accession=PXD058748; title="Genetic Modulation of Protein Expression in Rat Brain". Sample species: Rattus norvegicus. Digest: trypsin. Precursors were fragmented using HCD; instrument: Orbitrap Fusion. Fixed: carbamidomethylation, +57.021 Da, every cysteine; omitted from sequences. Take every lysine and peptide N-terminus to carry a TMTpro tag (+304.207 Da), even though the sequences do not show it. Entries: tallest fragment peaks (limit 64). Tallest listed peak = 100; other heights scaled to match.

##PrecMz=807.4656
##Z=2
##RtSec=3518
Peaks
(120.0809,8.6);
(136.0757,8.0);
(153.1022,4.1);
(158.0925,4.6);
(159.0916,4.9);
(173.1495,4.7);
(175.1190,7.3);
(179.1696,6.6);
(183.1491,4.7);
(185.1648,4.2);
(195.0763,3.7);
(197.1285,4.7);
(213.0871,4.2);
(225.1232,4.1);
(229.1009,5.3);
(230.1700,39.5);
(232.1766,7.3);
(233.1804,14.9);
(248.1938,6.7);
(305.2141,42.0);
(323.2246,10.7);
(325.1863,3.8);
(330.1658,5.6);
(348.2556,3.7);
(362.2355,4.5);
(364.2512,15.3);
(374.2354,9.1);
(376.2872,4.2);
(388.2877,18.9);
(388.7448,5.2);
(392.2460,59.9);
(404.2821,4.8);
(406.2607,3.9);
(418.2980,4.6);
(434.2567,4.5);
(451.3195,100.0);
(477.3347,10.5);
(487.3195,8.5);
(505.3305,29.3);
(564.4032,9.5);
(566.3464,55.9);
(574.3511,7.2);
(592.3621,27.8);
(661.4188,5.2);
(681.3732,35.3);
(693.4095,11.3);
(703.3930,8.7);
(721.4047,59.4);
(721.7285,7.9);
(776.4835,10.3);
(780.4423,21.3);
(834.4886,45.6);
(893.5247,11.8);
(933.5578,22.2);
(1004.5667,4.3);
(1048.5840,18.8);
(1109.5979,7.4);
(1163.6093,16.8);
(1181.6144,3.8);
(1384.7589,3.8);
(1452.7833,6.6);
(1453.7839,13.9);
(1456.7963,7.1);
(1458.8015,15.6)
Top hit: SLSELVDDK
Confidence in the match: high
PTMs: only the fixed ones
Molecular formula: C58[13C]14H122N12[15N]4O24
Theoretical neutral mass: 1612.9169 Da
Precursor error: -0.2 ppm
Explained intensity: 67%
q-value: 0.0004
Protein: Pleckstrin and Sec7 domain containing 2 (Psd2, A0ABK0L6K1)
Organism: Rattus norvegicus
Precursor neutral mass: 1612.917 Da
Order not shown by the fragments: none
Explained peaks: y1 at 451.3195, b1 at 392.2460, b4 at 721.4047, y2 at 566.3464, b5 at 834.4886, cleaved tag at 305.2141, y3 at 681.3732, b2 at 505.3305, b3 at 592.3621, b6 at 933.5578, y4 at 780.4423, b7 at 1048.5840, b8 at 1163.6093, a1 at 364.2512, y5 at 893.5247, a4 at 693.4095, a2 at 477.3347, b4-H2O at 703.3930, b2-H2O at 487.3195, y7 at 1109.5979, b3-H2O at 574.3511, int LSE at 330.1658, y6-H2O at 1004.5667